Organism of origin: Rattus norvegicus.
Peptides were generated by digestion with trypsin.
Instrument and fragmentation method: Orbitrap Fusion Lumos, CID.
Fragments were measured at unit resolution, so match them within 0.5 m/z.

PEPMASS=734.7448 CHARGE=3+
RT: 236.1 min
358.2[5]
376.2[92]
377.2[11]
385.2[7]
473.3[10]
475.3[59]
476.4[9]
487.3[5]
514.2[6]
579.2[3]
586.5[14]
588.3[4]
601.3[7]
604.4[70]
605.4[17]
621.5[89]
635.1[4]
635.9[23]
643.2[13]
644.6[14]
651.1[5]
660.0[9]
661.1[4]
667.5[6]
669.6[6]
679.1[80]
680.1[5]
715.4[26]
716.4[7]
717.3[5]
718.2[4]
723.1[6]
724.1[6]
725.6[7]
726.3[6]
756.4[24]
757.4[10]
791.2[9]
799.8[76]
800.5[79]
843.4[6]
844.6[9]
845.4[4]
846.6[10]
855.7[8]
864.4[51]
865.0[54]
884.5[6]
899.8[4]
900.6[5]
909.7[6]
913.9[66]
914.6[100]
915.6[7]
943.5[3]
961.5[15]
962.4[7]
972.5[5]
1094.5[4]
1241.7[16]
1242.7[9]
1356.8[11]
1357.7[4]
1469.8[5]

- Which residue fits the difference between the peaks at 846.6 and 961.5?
  Spacing 114.9 -> aspartate (D), residue mass 115.0.

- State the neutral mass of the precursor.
  Computed: 2201.213 Da. Method: (m/z − 1.00728) × 3.

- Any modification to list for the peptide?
  Yes: acetylation on the N-terminus, a TMT 6/10/11-plex tag on K9 and a TMT 6/10/11-plex tag on K15.

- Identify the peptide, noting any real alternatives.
  [Acetyl]-ASALEELQK[TMT6plex]DLEEVK[TMT6plex]
ID confidence: high

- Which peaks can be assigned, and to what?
  y1	376.2
b9++	621.5
b10++	679.1
b12++	799.8
y3	604.4
b14++	913.9
y2	475.3
b13++	864.4
b7	756.4
y3 iso1	605.4
b9	1241.7
y6	961.5
y12+++	644.6
b6	643.2
b10	1356.8
y1 iso1	377.2
b7 iso1	757.4
y5	846.6
y7++	660.0
b9 iso1	1242.7
y2 iso1	476.4
b12-H2O++	791.2
b13-H2O++	855.7
b4	385.2
y6 iso1	962.4
y11++	909.7
b8	884.5
b5	514.2
y7-H2O++	651.1
b11	1469.8
y11-H2O++	900.6
b10 iso1	1357.7
y6-H2O	943.5

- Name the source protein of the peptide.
  Calcyclin-binding protein (Cacybp, Q6AYK6), residues 2 to 16.